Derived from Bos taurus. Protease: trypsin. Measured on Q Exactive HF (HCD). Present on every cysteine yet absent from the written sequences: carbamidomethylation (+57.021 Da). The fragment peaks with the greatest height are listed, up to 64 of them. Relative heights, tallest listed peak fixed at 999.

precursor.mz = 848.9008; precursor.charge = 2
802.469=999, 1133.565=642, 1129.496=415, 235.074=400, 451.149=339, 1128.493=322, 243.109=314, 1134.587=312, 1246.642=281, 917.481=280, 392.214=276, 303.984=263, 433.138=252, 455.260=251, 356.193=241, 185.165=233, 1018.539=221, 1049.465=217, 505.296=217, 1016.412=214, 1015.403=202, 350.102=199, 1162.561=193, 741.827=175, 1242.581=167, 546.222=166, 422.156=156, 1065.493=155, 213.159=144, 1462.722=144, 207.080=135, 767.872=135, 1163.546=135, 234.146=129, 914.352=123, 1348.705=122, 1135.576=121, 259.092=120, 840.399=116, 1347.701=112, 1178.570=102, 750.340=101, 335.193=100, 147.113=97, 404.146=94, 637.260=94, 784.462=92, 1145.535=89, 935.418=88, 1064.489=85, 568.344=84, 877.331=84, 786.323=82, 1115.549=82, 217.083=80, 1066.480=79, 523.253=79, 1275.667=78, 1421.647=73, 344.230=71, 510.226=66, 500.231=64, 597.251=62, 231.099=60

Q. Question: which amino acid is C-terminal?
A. K = lysine.

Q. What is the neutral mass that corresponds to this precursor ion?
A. 1695.787 Da, which is the difference m/z − 1.00728 multiplied by 2.

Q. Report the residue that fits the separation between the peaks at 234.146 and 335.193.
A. Between the peaks lies a gap of 101.047, matching threonine (T), for which the residue mass is 101.048.

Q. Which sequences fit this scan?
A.
1. M[Oxidation]SDTLDTDPSLLGTSK | 0.99

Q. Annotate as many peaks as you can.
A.
147.113 y1
234.146 y2
335.193 y3
392.214 y4
505.296 y5
802.469 y8
917.481 y9
1018.539 y10
1133.565 y11
1246.642 y12
1347.701 y13
1462.722 y14
235.074 b2
350.102 b3
451.149 b4
784.462 y8-H2O
1115.549 y11-H2O
433.138 b4-H2O
500.231 b5-CH4SO
546.222 b5-H2O
877.331 b8-H2O
207.080 a2
840.399 precursor-NH3²⁺
217.083 internal-DT
1348.705 y13 isotope
Likely interfering peptide: VINQILTEM[Oxidation]DGMSTK [z=2] - b2 213.159, b4 455.260, y5 523.253, b5 568.344, y8 914.352, y9 1015.403, y10 1128.493